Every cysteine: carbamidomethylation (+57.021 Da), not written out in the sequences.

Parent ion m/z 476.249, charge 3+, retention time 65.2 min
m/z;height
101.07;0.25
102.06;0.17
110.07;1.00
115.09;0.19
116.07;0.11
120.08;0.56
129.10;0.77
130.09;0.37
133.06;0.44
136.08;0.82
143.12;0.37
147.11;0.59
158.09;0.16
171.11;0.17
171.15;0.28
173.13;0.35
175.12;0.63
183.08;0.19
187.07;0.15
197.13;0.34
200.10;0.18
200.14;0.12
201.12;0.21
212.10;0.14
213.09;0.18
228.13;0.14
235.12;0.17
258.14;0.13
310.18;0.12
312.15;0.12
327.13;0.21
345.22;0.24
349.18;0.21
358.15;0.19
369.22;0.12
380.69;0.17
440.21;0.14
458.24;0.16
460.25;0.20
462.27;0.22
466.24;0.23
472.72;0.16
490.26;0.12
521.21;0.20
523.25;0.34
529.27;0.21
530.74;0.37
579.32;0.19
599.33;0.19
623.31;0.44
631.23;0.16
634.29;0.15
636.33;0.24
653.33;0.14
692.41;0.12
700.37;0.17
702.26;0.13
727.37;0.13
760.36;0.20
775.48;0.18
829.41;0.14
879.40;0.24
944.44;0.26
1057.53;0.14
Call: AQGILDETHISSR - 99%
Mods: none | Molecular formula: C59H99N19O22 | Theoretical neutral mass: 1425.7212 Da | Matched intensity: 27% | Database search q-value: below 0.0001 | Observed mass: 1425.725 Da | Order not fixed by the main ion series: A1-Q2, G3-I4
Peak labels:
m/z 101.07: Q immonium
m/z 102.06: E immonium
m/z 110.07: H immonium
m/z 158.09: y1-NH3
m/z 175.12: y1
m/z 183.08: b2-NH3
m/z 200.10: b2
m/z 349.18: y3
m/z 462.27: y4
m/z 472.72: y8 2+
m/z 529.27: y9 2+
m/z 599.33: y5
m/z 700.37: y6
m/z 829.41: y7
m/z 944.44: y8
m/z 1057.53: y9

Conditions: The sample originates from Mus musculus. The digesting enzyme was trypsin. The instrument was Q Exactive Plus, and the fragmentation method was HCD.